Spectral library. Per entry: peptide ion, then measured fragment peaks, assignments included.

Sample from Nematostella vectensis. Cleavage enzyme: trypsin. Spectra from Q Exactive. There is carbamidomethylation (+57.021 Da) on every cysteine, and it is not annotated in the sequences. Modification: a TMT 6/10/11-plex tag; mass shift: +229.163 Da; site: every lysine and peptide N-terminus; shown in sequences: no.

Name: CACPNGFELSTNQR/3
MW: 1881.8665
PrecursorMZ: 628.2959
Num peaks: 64
101.07 81 immonium Q
102.05 218 immonium E
110.07 595
112.09 113 immonium R-NH3
115.09 64
120.08 715 immonium F
133.04 243 immonium C(cam)
136.08 849
140.05 203
157.06 100
158.09 107 y1-NH3
167.08 92
175.12 512 y1
176.16 129
177.10 90
186.12 83
187.08 347
188.16 101
212.10 119
230.17 999 intact tag
236.10 327
248.18 142
251.10 146
269.12 82 int PNG
278.11 76
305.13 145
314.68 103
332.14 103
350.15 372
359.21 81
371.17 289
376.16 65
376.27 649
390.20 154 b1
402.14 142
447.31 64
461.24 220 b2
465.17 111
473.33 124
478.26 75
489.27 75
491.30 94
504.33 104
518.27 126 y4
520.63 111
534.26 103
574.80 121
589.30 64
593.27 152 a3
596.31 76
600.34 68
605.30 351 y5
621.27 677 b3
693.35 67
718.38 266 y6
728.46 101
800.44 544
829.41 79 y7-H2O
832.36 90 b5
847.42 240 y7
889.38 402 b6
897.42 84
1098.49 310
1254.71 314
Posterior probability: 99%

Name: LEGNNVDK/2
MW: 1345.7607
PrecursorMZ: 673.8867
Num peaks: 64
100.10 13
110.07 29
140.05 34
158.13 46
175.12 41
176.16 142
188.16 68
219.15 12
229.16 19
229.19 13
230.17 999 intact tag
248.18 30
313.24 27
315.26 153 a1
330.27 25
343.25 266 b1
359.25 15 y1-NH3
376.27 688 y1
432.23 37
444.30 66 a2
472.29 240 b2
474.27 13 y2-NH3
491.30 162 y2
504.33 11
529.32 52 b3
546.34 28
590.37 79 y3
615.36 27 a4
643.36 92 b4
660.38 19
687.38 23 y4-NH3
704.41 75 y4
718.35 24
729.41 30 a5
757.40 156 b5
801.42 21 y5-NH3
814.37 22
818.45 37 y5
828.47 40 a6
847.39 23
856.47 107 b6
873.50 13
875.47 198 y6
899.51 12
914.54 13
917.56 12
939.49 15
954.47 36 b7-NH3
960.47 11
971.49 404 b7
986.51 44 y7-H2O
988.52 13
989.50 98
1004.52 182 y7
1032.51 29
1117.60 116
1154.58 18
1159.61 14
1170.62 12
1171.62 136
1188.64 217
1189.63 985
1282.70 13
1328.75 104
Posterior probability: 99%

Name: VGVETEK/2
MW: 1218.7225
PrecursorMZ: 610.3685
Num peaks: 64
110.07 53
136.08 24
140.05 287
158.14 36
164.05 38
167.12 16
168.06 67
175.12 49
176.16 149
182.06 22
188.16 87
229.17 24
230.17 999 intact tag
248.18 22
266.08 79
284.09 43
289.09 21
301.24 319 a1
307.10 45
313.24 17
321.66 25
322.19 33
325.11 24
329.24 309 b1
376.27 284 y1
383.22 18
386.26 183 b2
390.20 85
457.33 91 a3
461.27 110
485.33 154 b3
489.27 241
505.32 105 y2
560.36 28
586.32 40
586.37 42 a4
588.35 95 y3-H2O
601.36 81 prec-H2O²⁺
606.36 229 y3
614.37 188 b4
642.32 39
687.42 18 a5
715.41 65 b5
717.40 37 y4-H2O
733.37 21
735.41 166 y4
816.46 33 y5-H2O
834.47 64 y5
840.42 34
844.46 128 b6
862.47 90
873.48 17 y6-H2O
891.49 455 y6
903.48 18
905.47 26
937.47 85
990.56 171
1018.57 26
1032.57 17
1034.52 93
1043.59 30
1044.58 120
1061.60 583
1140.55 18
Posterior probability: 99%

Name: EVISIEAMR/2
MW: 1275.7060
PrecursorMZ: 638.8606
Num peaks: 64
101.07 32
102.05 150 immonium E
104.05 117 immonium M
110.07 199
112.09 116 immonium R-NH3
115.09 40
116.07 58
120.08 71
133.04 39
136.08 84
158.09 184 y1-NH3
158.14 26
174.07 61
175.12 692 y1
176.16 104
188.16 100
201.09 30 int EA
201.12 41 int IS
229.12 27
230.17 547 intact tag
248.18 50
253.09 28
289.13 194 y2-NH3
296.19 26
301.15 30
306.16 64 y2
330.16 37 int SIE
331.22 136 a1
345.20 31
359.21 387 b1
360.17 58 y3-NH3
376.27 128
377.20 328 y3
377.24 56
386.24 33
401.20 27 int SIEA
430.28 86 a2
440.74 38
450.76 47
458.28 290 b2
461.84 28
506.24 31 y4
549.62 26
560.90 29
571.36 230 b3
586.41 28
619.32 48 y5
629.85 82 prec-H2O²⁺
658.39 390 b4
706.35 160 y6
743.48 66 a5
753.47 111 b5-H2O
771.29 33
771.48 185 b5
819.43 189 y7
872.53 39 a6
900.52 362 b6
903.25 30
918.50 268 y8
971.55 241 b7
1047.55 127
1101.56 58
1118.58 388
1119.58 999
Posterior probability: 99%

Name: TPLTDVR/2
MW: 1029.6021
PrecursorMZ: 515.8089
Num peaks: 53
110.07 45
112.09 27 immonium R-NH3
115.09 19
116.07 19
120.08 16
136.08 17
142.10 38
158.09 52 y1-NH3
175.12 261 y1
176.16 59
183.15 28 int PL-CO
188.16 27
211.14 21 int PL
230.17 219 intact tag
239.15 17
248.18 14
257.16 55 y2-NH3
259.20 10
274.19 999 y2
287.19 46
303.22 84 a1
307.20 29
331.22 249 b1
357.20 11
359.21 31
367.23 24
371.22 15
376.27 18
400.27 12 a2
409.21 11
427.22 51 int PLTD
458.28 21
480.26 21
493.79 18
513.36 14 a3
532.37 68
541.35 33 b3
571.36 15
601.34 20
623.38 11
642.40 27 b4
685.44 22
700.40 74 y6
713.40 33
739.42 33 b5-H2O
757.43 380 b5
758.47 184
787.44 46
801.44 14
829.45 12
855.46 15
872.48 35
873.48 121
Posterior probability: 95%

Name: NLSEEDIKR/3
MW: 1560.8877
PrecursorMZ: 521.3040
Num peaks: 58
102.05 35 immonium E
110.07 22
112.09 28 immonium R-NH3
115.09 12
116.07 17
120.08 81
158.09 42 y1-NH3
172.10 13
175.12 258 y1
176.16 19
188.16 12
190.10 22
230.17 133 intact tag
231.15 70
248.18 43
256.15 15
274.16 999
305.16 90
315.26 12
322.19 12
344.21 47 b1
376.27 13
386.26 19
421.25 71
429.30 14 a2
457.30 30 b2
471.35 12
488.33 22
488.77 12
489.27 138
515.35 37 y2-NH3
543.33 45
544.33 30 b3
596.37 10
609.41 18
628.43 11 y3-NH3
645.37 12 a4
645.46 234 y3
673.37 47 b4
696.42 12
702.38 102
743.46 10 y4-NH3
760.48 58 y4
770.46 16
802.41 25 b5
819.41 11
889.53 49 y5
917.44 98 b6
1105.60 26 y7
1218.68 25 y8
1229.61 11
1245.64 12
1247.63 30
1332.73 26
1359.78 11
1386.74 44
1404.76 297
1543.88 13
Posterior probability: 99%